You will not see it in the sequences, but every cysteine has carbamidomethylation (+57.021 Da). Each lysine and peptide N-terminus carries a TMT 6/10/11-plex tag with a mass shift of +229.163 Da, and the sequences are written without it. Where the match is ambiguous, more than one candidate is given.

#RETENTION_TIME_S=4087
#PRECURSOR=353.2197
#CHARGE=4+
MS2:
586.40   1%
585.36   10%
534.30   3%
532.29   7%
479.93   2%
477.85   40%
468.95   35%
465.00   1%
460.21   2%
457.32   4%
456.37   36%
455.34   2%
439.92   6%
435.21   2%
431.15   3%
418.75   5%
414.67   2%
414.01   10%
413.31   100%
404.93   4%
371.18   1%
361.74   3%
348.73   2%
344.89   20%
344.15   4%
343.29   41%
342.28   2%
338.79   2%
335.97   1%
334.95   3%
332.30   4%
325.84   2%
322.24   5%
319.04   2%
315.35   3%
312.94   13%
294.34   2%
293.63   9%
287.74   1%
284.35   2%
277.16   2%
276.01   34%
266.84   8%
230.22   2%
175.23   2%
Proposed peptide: LLEHRPLFR
Conf.: very strong, 99%
Calculated mass: 1408.8506 Da | Precursor error: -0.6 ppm | Source protein: rRNA adenine N(6)-methyltransferase (PAPYR_1682, A0ABQ8UT21) | Protein's organism: Paratrimastix pyriformis | Measured neutral mass: 1408.850 Da | Residues the ladder does not order: none
Peaks accounted for: 175.23 = y1, 266.84 = y4^2, 276.01 = y6^3, 293.63 = b5^3 or b3^2, 315.35 = a1, 322.24 = y2, 343.29 = b1, 344.89 = y5^2, 361.74 = b4^2, 413.31 = y6^2, 435.21 = y3, 439.92 = b5^2, 456.37 = b2, 457.32 = b2 13C, 468.95 = y7-H2O^2, 477.85 = y7^2, 532.29 = y4, 534.30 = y8^2, 585.36 = b3, 586.40 = b3 13C

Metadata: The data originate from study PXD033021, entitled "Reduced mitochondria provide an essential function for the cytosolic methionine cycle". The biological material was derived from Paratrimastix pyriformis. Proteins were cut into peptides with trypsin. Acquisition details: instrument Orbitrap Fusion, fragmentation CID. Low-resolution MS/MS; allow 0.5 m/z on fragment masses.